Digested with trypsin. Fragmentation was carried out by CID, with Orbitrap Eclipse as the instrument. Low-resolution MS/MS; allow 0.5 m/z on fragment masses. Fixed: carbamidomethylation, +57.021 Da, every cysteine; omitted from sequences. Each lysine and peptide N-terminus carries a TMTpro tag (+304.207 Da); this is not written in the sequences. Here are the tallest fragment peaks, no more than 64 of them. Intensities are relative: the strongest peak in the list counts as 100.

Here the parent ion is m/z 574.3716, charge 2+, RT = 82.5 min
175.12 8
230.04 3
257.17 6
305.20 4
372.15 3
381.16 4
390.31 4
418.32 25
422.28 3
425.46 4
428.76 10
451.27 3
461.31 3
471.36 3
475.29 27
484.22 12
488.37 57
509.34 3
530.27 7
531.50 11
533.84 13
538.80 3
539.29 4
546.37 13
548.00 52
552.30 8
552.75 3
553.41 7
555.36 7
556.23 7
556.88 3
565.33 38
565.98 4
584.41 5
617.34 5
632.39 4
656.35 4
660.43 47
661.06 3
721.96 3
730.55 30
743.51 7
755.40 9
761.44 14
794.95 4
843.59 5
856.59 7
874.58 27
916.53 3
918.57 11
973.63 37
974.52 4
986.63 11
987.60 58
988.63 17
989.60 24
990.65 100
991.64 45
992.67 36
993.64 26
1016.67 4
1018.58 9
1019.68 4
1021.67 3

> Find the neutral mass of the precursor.
From (m/z − 1.00728) × 2 we get 1146.729 Da.

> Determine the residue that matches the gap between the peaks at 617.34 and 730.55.
Here the gap is 113.21, a match for leucine or isoleucine (L/I) with its residue mass of 113.08.

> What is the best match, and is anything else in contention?
LIETLVR
Estimated probability: 0.99
Other candidates: nothing close

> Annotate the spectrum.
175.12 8 y(1)
230.04 3 ?
257.17 6 y(2)-NH3
305.20 4 ?
372.15 3 ?
381.16 4 ?
390.31 4 a(1)
418.32 25 b(1)
422.28 3 ?
425.46 4 ?
428.76 10 ?
451.27 3 ?
461.31 3 ?
471.36 3 y(4)-NH3
475.29 27 ?
484.22 12 ?
488.37 57 y(4)
509.34 3 ?
530.27 7 ?
531.50 11 b(2)
533.84 13 ?
538.80 3 ?
539.29 4 ?
546.37 13 ?
548.00 52 ?
552.30 8 ?
552.75 3 ?
553.41 7 ?
555.36 7 ?
556.23 7 ?
556.88 3 ?
565.33 38 precursor-H2O^2
565.98 4 ?
584.41 5 ?
617.34 5 y(5)
632.39 4 a(3)
656.35 4 ?
660.43 47 b(3)
661.06 3 ?
721.96 3 ?
730.55 30 y(6)
743.51 7 b(4)-H2O
755.40 9 ?
761.44 14 b(4)
794.95 4 ?
843.59 5 ?
856.59 7 b(5)-H2O
874.58 27 b(5)
916.53 3 ?
918.57 11 ?
973.63 37 b(6)
974.52 4 b(6) 13C
986.63 11 ?
987.60 58 ?
988.63 17 ?
989.60 24 ?
990.65 100 ?
991.64 45 ?
992.67 36 ?
993.64 26 ?
1016.67 4 ?
1018.58 9 ?
1019.68 4 ?
1021.67 3 ?